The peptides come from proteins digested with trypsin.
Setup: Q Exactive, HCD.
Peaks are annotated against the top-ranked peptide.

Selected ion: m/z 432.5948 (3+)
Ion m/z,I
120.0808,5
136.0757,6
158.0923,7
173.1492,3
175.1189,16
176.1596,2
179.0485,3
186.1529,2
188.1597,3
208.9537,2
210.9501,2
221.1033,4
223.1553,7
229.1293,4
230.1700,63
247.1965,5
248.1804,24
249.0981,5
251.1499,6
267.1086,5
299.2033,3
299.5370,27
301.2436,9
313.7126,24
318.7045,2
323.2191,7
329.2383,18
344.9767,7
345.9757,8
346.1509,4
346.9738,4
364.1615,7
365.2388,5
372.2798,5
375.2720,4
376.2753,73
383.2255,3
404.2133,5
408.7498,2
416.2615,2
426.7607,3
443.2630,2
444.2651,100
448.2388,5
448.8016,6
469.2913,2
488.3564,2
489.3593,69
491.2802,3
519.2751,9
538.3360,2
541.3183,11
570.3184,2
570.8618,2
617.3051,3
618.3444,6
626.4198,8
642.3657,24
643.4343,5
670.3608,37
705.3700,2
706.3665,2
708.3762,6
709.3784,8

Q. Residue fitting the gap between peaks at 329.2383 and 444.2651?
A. The residue matching the gap of 115.0268 is aspartate (D), residue mass 115.0269.

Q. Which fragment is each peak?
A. 376.2753 = y1, 489.3593 = y2, 626.4198 = y3, 313.7126 = y3^2+, 426.7607 = y5^2+, 329.2383 = b1, 444.2651 = b2, 541.3183 = b3, 670.3608 = b4, 404.2133 = b5^2+, 301.2436 = a1, 642.3657 = a4, 223.1553 = internal-HL-CO, 249.0981 = internal-EH-H2O, 251.1499 = internal-HL, 267.1086 = internal-EH, 346.1509 = internal-PEH-H2O, 364.1615 = internal-PEH, 230.1700 = intact tag

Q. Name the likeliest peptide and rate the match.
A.
* [TMT6plex]-VDPEHLK[TMT6plex] [very strong, 99%]

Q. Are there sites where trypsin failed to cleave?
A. Zero missed sites.

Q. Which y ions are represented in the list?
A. y1, y2, y3 and y5.

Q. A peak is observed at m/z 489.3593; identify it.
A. The identity of the m/z 489.3593 peak is y2: the last 2 residues (LK), charge 1+.